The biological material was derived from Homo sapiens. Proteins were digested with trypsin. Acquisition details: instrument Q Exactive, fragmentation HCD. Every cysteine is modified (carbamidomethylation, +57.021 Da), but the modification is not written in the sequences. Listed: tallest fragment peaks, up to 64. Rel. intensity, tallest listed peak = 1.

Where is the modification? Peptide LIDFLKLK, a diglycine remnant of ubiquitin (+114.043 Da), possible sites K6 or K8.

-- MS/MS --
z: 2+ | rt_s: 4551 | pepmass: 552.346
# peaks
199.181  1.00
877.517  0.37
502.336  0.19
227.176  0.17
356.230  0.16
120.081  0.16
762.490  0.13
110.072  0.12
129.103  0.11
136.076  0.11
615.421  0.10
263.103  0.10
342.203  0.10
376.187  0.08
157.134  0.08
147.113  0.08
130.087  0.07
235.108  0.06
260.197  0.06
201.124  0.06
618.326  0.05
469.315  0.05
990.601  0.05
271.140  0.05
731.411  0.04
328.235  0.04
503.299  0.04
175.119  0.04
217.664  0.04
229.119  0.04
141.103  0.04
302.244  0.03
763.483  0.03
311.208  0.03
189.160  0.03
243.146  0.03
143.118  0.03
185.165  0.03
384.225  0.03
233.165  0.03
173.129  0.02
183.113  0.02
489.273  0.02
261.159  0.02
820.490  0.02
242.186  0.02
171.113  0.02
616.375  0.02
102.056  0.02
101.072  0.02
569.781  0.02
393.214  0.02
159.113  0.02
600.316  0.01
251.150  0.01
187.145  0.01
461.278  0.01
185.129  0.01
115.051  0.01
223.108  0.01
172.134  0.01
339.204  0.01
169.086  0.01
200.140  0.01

The position is K6, as in LIDFLK[GG]LK. The assignment to K6 agrees with y1 at 147.113 and y2 at 260.197, while the assignment to K8 does not.

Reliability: very high
Fragment ions:
199.181	a2
877.517	y6
502.336	y3
227.176	b2
356.230	internal LK[GG]
120.081	F immonium
762.490	y5
129.103	y1-H2O
615.421	y4
263.103	internal DF
342.203	b3
376.187	internal IDF
147.113	y1
130.087	y1-NH3
235.108	internal DF-CO
260.197	y2
201.124	internal ID-CO
618.326	internal DFLK[GG]
469.315	internal LK[GG]L
990.601	y7
328.235	internal LK[GG]-CO
503.299	internal FLK[GG]
229.119	internal ID
233.165	internal FL-CO
489.273	b4
261.159	internal FL
242.186	y2-H2O
461.278	a4